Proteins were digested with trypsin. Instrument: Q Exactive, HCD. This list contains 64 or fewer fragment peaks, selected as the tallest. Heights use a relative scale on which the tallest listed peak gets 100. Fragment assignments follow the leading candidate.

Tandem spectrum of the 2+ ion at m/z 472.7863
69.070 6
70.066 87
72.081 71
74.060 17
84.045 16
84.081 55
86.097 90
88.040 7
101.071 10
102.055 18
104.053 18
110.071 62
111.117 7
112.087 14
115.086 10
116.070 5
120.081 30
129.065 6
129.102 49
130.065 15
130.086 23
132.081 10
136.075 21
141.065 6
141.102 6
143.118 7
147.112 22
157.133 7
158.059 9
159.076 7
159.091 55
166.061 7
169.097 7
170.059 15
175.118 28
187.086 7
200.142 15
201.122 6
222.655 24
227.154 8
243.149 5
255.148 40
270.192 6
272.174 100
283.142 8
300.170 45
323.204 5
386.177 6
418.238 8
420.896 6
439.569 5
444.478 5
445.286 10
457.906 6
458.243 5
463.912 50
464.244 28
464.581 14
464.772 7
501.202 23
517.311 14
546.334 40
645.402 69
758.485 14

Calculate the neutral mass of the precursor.
943.558 Da, where the mass equals 2 times (m/z − 1.00728).

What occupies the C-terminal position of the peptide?
Lysine, K.

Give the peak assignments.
{"y1": 147.112, "y4": 445.286, "y5": 546.334, "y6": 645.402, "y6²⁺": 323.204, "y7": 758.485, "b2": 300.170, "y1-H2O": 129.102, "y1-NH3": 130.086, "a2": 272.174, "imm(V)": 72.081, "imm(T)": 74.060, "imm(K-NH3)": 84.081, "imm(L/I)": 86.097, "imm(R-NH3)": 112.087, "imm(W)": 159.091}

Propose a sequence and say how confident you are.
WLVTAARK
Certainty: confident
Other contenders: none